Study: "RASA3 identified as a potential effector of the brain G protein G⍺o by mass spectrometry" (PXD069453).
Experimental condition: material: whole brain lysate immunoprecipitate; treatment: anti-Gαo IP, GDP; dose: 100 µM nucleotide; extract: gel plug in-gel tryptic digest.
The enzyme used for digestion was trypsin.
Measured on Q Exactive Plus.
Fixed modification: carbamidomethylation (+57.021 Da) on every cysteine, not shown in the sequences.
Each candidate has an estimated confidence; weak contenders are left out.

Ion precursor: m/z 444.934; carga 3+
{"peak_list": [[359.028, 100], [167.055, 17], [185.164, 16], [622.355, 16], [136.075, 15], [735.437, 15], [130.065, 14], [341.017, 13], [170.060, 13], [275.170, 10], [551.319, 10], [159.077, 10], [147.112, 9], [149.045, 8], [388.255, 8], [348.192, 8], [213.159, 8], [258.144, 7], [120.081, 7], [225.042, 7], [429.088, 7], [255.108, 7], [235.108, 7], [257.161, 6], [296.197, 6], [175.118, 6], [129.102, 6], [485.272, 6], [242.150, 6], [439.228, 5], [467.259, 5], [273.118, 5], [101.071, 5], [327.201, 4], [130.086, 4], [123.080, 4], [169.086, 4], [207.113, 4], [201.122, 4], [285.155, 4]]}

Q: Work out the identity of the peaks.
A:
mz,ion
147.112,y1 +K
275.170,y2 +Q
388.255,y3 +L
551.319,y4 +Y
622.355,y5 +A
735.437,y6 +I
213.159,b2 +LV
485.272,b5 +GQS
129.102,y1-H2O
130.086,y1-NH3
257.161,y2-H2O
258.144,y2-NH3
467.259,b5-H2O
185.164,a2
255.108,int. GQS-H2O
273.118,int. GQS
285.155,int. VGQ
348.192,int. IAY
101.071,Imm-Q
136.075,Imm-Y

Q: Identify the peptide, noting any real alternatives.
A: LVGQSIIAYLQK
P(correct): 99%

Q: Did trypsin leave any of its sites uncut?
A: No.

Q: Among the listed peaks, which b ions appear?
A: b2 and b5.

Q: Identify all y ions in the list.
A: y1, y2, y3, y4, y5 and y6.